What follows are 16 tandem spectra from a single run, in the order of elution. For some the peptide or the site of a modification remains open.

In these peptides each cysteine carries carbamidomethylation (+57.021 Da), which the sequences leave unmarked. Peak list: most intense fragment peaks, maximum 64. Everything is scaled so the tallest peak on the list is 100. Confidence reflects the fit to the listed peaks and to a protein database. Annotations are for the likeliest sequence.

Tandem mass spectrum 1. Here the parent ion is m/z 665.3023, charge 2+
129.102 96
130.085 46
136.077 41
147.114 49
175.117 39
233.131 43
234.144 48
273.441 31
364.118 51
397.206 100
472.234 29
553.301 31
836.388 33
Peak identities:
y1 147.114
y2 234.144
y3 397.206
y5 553.301
b3 364.118
y1-H2O 129.102
y1-NH3 130.085
y8-NH3 836.388
Y immonium 136.077
Possible sequences:
1) TDM[+15.9949]LEGNGVYSK 0.90
PTMs: oxidation on M3 | Precursor error: -1.3 ppm

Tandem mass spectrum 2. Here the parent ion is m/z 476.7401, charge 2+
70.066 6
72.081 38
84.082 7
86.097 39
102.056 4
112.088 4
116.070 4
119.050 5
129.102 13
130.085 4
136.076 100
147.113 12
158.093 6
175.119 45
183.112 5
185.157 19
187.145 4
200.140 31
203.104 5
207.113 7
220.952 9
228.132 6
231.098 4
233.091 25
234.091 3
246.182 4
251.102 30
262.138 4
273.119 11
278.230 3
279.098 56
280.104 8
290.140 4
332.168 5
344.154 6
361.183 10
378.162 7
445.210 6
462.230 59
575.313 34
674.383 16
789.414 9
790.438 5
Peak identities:
y1 175.119
y3 361.183
y4 462.230
y5 575.313
y6 674.383
y7 789.414
b2 279.098
b3 378.162
y1-NH3 158.093
y2-NH3 273.119
y3-NH3 344.154
a2 251.102
V immonium 72.081
L/I immonium 86.097
R-NH3 immonium 112.088
Y immonium 136.076
Possible sequences:
1) YDVITADR 0.99
PTMs: none | Precursor error: -0.5 ppm

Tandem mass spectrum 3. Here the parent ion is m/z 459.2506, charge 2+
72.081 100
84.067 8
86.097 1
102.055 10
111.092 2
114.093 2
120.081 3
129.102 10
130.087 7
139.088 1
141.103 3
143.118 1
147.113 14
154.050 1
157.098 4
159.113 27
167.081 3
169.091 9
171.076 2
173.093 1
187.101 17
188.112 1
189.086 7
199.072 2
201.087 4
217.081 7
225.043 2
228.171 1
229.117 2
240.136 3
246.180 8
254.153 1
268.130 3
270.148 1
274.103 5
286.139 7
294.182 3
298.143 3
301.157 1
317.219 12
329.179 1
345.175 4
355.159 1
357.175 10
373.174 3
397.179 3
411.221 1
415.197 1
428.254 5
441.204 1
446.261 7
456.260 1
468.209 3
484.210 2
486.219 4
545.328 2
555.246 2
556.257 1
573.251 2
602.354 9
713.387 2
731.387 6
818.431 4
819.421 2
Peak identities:
y1 147.113
y2 246.180
y3 317.219
y4 446.261
y5 545.328
y6 602.354
y7 731.387
y8 818.431
b4 373.174
y1-H2O 129.102
y1-NH3 130.087
y2-H2O 228.171
y4-H2O 428.254
y7-H2O 713.387
b3-H2O 298.143
b4-H2O 355.159
a2 159.113
a4 345.175
int(GV) 157.098
int(EA-CO) 173.093
int(SE-CO) 189.086
int(SE-H2O) 199.072
int(EA) 201.087
int(SE) 217.081
int(VE) 229.117
int(EGV-H2O) 268.130
int(SEG) 274.103
int(EGV) 286.139
int(GVEA) 357.175
V immonium 72.081
E immonium 102.055
Possible sequences:
1) VSEGVEAVK 0.99
PTMs: none | Precursor error: +0.1 ppm

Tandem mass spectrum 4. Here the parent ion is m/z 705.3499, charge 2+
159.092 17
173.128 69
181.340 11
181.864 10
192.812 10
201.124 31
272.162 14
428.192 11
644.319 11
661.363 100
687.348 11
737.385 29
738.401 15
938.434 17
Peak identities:
y7 737.385
b2 201.124
b3 272.162
a2 173.128
Possible sequences:
1) TVAAESNPTGYATK 0.60
2) anything else 0.40

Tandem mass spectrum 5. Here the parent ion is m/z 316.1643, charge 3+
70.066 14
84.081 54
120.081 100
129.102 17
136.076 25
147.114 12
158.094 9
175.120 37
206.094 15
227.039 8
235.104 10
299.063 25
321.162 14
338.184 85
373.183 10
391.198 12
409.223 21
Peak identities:
y1 175.120
y2 338.184
y3 409.223
b3 391.198
y1-NH3 158.094
y2-NH3 321.162
b3-H2O 373.183
K-NH3 immonium 84.081
F immonium 120.081
Y immonium 136.076
Possible sequences:
1) KFDFAYR 0.99
PTMs: none | Precursor error: +0.2 ppm

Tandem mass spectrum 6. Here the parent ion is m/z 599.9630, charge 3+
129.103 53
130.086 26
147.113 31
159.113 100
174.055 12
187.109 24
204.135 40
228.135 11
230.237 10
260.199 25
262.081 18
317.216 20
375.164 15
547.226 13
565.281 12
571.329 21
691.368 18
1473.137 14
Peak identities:
y1 147.113
y2 204.135
y3 317.216
y3²⁺ 159.113
y6 691.368
b2 187.109
y1-H2O 129.103
y1-NH3 130.086
int(NI) 228.135
Possible sequences:
1) SVDKM[+15.9949]NTSEVM[+15.9949]NIIGK 0.90
PTMs: oxidation on M5 and oxidation on M11 | Precursor error: +1.3 ppm

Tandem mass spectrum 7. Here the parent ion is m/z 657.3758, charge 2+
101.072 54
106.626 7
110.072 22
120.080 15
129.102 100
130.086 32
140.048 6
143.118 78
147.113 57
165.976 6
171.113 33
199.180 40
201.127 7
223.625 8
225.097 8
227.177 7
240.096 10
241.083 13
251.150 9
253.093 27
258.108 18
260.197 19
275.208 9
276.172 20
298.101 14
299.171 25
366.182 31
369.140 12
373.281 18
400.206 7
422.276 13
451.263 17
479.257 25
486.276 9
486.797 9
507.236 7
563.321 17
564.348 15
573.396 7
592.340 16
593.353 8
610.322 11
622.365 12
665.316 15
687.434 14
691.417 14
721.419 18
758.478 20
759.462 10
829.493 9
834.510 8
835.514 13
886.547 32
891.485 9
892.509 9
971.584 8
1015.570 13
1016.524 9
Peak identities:
y1 147.113
y2 260.197
y3 373.281
y5 573.396
y6 687.434
y7 758.478
y10 1015.570
b2 171.113
b3 299.171
y1-H2O 129.102
y1-NH3 130.086
y11-H2O²⁺ 563.321
a2 143.118
int(EGA-H2O) 240.096
int(EGA) 258.108
Q immonium 101.072
Possible sequences:
1) GIQEGAANSILIK 0.99
PTMs: none | Precursor error: +1.5 ppm

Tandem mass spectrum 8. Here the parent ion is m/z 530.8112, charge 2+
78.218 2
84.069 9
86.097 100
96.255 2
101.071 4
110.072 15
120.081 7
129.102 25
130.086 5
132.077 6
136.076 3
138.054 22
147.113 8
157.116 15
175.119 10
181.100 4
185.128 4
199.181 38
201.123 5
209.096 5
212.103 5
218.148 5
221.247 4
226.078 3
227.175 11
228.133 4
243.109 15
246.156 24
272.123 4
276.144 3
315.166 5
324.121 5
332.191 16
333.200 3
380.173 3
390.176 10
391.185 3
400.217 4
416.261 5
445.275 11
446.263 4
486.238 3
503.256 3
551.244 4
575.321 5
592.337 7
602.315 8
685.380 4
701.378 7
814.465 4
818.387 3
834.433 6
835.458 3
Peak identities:
y1 147.113
y2 218.148
y3 332.191
y4 445.275
y5 592.337
y7 834.433
b2 227.175
y1-H2O 129.102
y1-NH3 130.086
y2-NH3 201.123
y3-NH3 315.166
y5-NH3 575.321
a2 199.181
int(LN) 228.133
int(NQ) 243.109
int(NQF) 390.176
int(LNQF) 503.256
L/I immonium 86.097
Q immonium 101.071
F immonium 120.081
Possible sequences:
1) LLNQFINAK 0.99
PTMs: none | Precursor error: +0.2 ppm

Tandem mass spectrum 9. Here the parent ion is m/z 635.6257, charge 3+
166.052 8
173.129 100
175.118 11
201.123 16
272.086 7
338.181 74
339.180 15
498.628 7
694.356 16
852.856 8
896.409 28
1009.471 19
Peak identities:
y1 175.118
y2 338.181
y5 694.356
y7 896.409
b2 201.123
a2 173.129
Possible sequences:
1) SLEDQADHLSDQLDYR 0.90
PTMs: none | Precursor error: +0.2 ppm

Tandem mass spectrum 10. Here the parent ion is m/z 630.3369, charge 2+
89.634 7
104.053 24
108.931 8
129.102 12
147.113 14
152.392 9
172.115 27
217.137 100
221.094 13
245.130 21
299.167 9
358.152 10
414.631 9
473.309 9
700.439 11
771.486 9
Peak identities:
y1 147.113
y4 473.309
y7 700.439
y8 771.486
b2 245.130
y1-H2O 129.102
a2 217.137
M immonium 104.053
Possible sequences:
1) MLEDAGVANLVK 0.90
PTMs: none | Precursor error: +0.1 ppm

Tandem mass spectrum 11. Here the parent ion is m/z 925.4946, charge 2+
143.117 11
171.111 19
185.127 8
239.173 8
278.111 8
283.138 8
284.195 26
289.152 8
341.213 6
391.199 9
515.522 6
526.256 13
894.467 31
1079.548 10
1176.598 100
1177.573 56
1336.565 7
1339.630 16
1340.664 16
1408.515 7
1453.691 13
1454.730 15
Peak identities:
y4 526.256
y8 894.467
y10 1079.548
y11 1176.598
y12 1339.630
y13 1453.691
b2 171.111
b3 284.195
a2 143.117
int(NY) 278.111
int(PAN) 283.138
int(ILN) 341.213
Possible sequences:
1) AVILNYPANPTGITYSR 0.90
PTMs: none | Precursor error: +0.7 ppm

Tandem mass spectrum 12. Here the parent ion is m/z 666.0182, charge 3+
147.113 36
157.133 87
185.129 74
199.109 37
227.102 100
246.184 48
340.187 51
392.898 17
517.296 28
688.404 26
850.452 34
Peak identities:
y1 147.113
y2 246.184
y5 517.296
y8 850.452
b2 185.129
a2 157.133
int(PE-CO) 199.109
int(PE) 227.102
int(PEI) 340.187
Possible sequences:
1) ALAPEIVGEEHYAVAAEVK 0.90
PTMs: none | Precursor error: +0.7 ppm

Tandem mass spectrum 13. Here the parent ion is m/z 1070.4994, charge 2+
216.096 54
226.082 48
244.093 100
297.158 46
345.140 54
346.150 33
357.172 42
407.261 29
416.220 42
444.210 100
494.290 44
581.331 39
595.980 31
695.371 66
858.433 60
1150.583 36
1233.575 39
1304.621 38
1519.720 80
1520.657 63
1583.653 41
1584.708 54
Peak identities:
y3 407.261
y4 494.290
y5 581.331
y6 695.371
y7 858.433
b4 444.210
y10-CH4SO 1233.575
y11-CH4SO 1304.621
b3-H2O 297.158
int(TNE) 345.140
Possible sequences:
1) VTNEITNAM[+15.9949]EYYNSSFLK 0.90
PTMs: oxidation on M9 | Precursor error: +0.6 ppm

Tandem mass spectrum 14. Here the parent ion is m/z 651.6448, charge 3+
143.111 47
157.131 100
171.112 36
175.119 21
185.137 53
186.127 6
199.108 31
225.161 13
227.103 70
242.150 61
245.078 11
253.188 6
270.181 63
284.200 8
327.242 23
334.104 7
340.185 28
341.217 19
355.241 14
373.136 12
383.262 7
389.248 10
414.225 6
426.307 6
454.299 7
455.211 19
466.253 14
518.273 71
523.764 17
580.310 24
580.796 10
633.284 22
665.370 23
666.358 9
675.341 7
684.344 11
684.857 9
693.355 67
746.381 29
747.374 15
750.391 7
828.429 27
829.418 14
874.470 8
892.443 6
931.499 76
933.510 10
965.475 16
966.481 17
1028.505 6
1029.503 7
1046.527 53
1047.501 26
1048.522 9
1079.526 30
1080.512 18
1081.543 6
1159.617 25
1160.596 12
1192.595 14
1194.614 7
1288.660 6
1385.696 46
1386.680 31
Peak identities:
y1 175.119
y3 389.248
y5 665.370
y6 828.429
y7 965.475
y8 1079.526
y9 1192.595
b2 171.112
y3-H2O²⁺ 186.127
y7+i 966.481
Possible sequences:
1) VASMDEQINHYFETIR 0.90
PTMs: none | Precursor error: +1.4 ppm

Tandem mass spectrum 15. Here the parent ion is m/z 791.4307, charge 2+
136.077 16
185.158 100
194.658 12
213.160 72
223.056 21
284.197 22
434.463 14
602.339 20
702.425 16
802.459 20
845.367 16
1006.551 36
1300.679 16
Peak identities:
y5 602.339
y7 802.459
y9 1006.551
b2 213.160
b3 284.197
Y immonium 136.077
Possible sequences:
1) VLAEYGFTVENLVK 0.90
PTMs: none | Precursor error: +1.2 ppm

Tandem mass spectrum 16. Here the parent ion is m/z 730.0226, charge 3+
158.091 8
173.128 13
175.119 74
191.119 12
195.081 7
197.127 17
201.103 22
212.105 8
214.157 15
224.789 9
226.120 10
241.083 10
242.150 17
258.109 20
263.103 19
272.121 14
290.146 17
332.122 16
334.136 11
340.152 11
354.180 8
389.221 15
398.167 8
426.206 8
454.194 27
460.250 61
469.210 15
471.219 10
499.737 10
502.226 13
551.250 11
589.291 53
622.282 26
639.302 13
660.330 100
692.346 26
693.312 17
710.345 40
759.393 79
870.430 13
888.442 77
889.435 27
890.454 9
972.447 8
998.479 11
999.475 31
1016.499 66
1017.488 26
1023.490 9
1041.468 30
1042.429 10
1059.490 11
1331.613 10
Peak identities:
y1 175.119
y2 290.146
y4 460.250
y5 589.291
y6 660.330
y7 759.393
y8 888.442
y9 1016.499
b2 242.150
b5 471.219
b7 639.302
b8 710.345
b10 972.447
y1-NH3 158.091
y8-H2O 870.430
y9-H2O 998.479
y9-NH3 999.475
b3-NH3 340.152
b5-NH3 454.194
b6-NH3 551.250
b7-NH3 622.282
b8-NH3 693.312
b11-H2O 1041.468
a2 214.157
int(GPA) 226.120
int(QE) 258.109
int(FD) 263.103
int(AEA) 272.121
int(PAAFD) 502.226
Possible sequences:
1) QIDGGPAAFDSLQEVAEAVDR 0.99
PTMs: none | Precursor error: +0.7 ppm

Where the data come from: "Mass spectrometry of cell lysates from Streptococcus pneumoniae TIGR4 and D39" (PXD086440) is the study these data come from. The study covers Streptococcus pneumoniae TIGR4 and Streptococcus pneumoniae D39. Cell lysates of Streptococcus pneumoniae strains TIGR4, a TIGR4 prp deletion mutant and D39 were fractionated by size-exclusion chromatography to identify an unknown protease. Protein bands from SDS-PAGE of the collected fractions were excised and identified by LC-MS/MS. Sample conditions: strain: TIGR4; genotype: wild type; material: cell lysate; extract: size-exclusion fractions 4-5, >10 kDa, SDS-PAGE band. The proteins had been digested by trypsin. These spectra were measured on Q Exactive HF.